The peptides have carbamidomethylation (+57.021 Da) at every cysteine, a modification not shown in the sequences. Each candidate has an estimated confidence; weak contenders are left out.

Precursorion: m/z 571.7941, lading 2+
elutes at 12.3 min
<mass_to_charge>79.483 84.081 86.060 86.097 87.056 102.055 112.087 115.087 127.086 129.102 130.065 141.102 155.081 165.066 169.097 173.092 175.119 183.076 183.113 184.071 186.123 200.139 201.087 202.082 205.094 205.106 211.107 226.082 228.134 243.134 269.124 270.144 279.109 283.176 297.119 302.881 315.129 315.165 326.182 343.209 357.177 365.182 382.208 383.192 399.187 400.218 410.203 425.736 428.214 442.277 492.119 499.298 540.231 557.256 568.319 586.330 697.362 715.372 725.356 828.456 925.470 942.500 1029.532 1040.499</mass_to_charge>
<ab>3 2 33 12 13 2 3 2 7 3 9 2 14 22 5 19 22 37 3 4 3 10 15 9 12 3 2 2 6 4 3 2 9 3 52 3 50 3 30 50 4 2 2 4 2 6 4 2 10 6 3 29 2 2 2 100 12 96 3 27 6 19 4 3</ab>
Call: [Acetyl]-ASNLESGVPAR
Conf.: probable
Molecular formula: C47H79N15O18
Monoisotopic mass: 1141.5728 Da
Intensity explained: 85%
Bonds covered: 9 of 10
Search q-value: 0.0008
Residues the ladder does not order: P9-A10
Peak annotations: a1 at 86.060; imm L/I at 86.097; imm N at 87.056; imm E at 102.055; imm R-NH3 at 112.087; internal PA-CO at 141.102; internal PA at 169.097; a2 at 173.092; y1 at 175.119; b2-H2O at 183.076; internal SN-H2O at 184.071; internal NL-CO at 200.139; b2 at 201.087; internal SN at 202.082; internal NL at 228.134; internal LE at 243.134; b3-H2O at 297.119; b3 at 315.129; internal SNL at 315.165; y3-NH3 at 326.182; y3 at 343.209; internal NLE at 357.177; a4 at 400.218; b4-H2O at 410.203; b4 at 428.214; y4 at 442.277; y5 at 499.298; b5-NH3 at 540.231; b5 at 557.256; y6-H2O at 568.319; y6 at 586.330; y7-H2O at 697.362; y7 at 715.372; y8 at 828.456; y9-NH3 at 925.470; y9 at 942.500; y10 at 1029.532

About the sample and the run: Source organism: Mus musculus. Sample conditions: treatment: IgG control pull-down. The proteins underwent trypsin digestion. Recorded with HCD fragmentation (instrument: Q Exactive).